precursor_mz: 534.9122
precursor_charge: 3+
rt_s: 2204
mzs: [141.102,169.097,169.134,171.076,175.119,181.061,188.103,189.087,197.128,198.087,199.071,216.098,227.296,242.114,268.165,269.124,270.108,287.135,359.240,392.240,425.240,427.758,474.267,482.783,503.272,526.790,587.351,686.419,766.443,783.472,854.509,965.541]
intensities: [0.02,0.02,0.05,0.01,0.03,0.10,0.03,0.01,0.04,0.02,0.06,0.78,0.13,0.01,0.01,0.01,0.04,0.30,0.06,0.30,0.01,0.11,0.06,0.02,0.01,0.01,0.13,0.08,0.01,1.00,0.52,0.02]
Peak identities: no assignments
Shortlist: not identified
Observed mass: 1601.715 Da

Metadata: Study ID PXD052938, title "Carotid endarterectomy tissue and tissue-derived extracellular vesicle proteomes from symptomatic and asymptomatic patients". The sample originates from Homo sapiens. Proteins were proteolysed with trypsin. Instrument = Orbitrap Exploris 480; fragmentation = HCD.